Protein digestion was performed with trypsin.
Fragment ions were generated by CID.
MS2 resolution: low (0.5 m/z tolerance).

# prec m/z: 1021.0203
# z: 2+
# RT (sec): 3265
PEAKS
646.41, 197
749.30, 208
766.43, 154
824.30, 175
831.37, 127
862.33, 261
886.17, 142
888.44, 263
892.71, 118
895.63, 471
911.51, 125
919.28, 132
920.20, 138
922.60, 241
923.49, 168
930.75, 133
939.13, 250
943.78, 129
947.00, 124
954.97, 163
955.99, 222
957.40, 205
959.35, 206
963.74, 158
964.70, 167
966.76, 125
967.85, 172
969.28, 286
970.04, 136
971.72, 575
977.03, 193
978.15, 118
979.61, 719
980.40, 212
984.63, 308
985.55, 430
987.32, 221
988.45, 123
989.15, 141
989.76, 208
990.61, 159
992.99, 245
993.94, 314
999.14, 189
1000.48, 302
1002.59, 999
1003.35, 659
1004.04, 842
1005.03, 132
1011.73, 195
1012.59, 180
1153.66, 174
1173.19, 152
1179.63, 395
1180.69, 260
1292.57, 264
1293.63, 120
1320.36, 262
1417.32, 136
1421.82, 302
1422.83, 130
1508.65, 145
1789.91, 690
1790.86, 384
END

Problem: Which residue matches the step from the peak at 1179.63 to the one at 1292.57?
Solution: The distance between the peaks is 112.94, which fits the residue mass of leucine or isoleucine (L/I), 113.08.

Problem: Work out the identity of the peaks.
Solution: 1789.91 y16, 895.63 y16^2, 1179.63 y10, 1790.86 y16 M+1, 1421.82 y12, 1292.57 y11, 888.44 y8, 862.33 b8, 1180.69 y10 M+1, 749.30 b7, 646.41 y6, 1153.66 b10, 1508.65 b13, 1422.83 y12 M+1, 1293.63 y11 M+1

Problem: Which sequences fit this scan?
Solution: NHPSALEIYQNQLLESGK (firm)

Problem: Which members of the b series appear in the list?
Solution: b7, b8, b10 and b13.

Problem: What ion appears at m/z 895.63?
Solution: You are looking at y16^2 at m/z 895.63, which corresponds to the last 16 residues (PSALEIYQNQLLESGK), charge 2+.

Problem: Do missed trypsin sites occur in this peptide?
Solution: Count: 0.